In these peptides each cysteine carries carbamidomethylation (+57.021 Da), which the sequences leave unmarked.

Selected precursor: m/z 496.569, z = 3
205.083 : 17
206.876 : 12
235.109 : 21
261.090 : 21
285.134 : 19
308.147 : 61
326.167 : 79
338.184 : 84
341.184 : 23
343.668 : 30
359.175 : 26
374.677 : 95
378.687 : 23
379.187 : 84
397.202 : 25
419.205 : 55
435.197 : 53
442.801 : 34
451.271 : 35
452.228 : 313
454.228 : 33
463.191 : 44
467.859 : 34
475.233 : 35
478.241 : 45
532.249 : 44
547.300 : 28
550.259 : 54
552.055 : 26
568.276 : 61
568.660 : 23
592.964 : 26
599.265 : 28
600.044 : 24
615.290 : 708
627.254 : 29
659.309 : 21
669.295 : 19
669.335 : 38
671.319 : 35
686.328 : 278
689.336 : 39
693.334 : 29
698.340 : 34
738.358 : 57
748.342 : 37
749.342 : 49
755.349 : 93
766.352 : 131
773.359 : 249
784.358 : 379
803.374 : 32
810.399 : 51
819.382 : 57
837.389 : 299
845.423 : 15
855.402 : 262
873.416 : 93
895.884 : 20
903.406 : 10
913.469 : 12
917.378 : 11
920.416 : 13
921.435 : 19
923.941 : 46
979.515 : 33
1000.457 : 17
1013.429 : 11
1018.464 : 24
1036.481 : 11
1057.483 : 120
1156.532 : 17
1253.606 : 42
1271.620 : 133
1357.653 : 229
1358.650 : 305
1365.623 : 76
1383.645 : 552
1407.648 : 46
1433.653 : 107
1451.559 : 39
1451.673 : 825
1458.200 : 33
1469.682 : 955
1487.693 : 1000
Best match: ESK(hib)HFSAYNYR
Match confidence: 90%
PTMs: hydroxyisobutyrylation on K3
Elemental formula: C67H94N18O21
Share of listed intensity explained: 48%
Cleavages seen: 9 of 10
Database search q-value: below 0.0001
Source protein: LYR motif-containing protein 4 (Lyrm4, Q8K215)
Order taken from the database: Y10-R11
Assigned peaks:
y4++ 308.15
y2 338.18
y5++ 343.67
y3-NH3 435.20
y3 452.23
b4-H2O 550.26
b4 568.28
y4 615.29
y5-NH3 669.30
y10-NH3++ 671.32
y5 686.33
y6-H2O 755.35
y6 773.36
b6-H2O 784.36
a7 845.42
b7-H2O 855.40
b7 873.42
y7-NH3 903.41
y7 920.42
b8-H2O 1018.46
b8 1036.48
y8 1057.48
y9-H2O 1253.61
y9 1271.62
y10 1358.65
p 1487.69

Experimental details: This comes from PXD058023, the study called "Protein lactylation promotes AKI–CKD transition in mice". This sample is of Mus musculus origin. Recorded for this sample: material: kidney. Enzyme: trypsin. The experiment used timsTOF Pro as its mass spectrometer. The peak lists were processed by MaxQuant, which moves fragments of known charge to their 1+ m/z.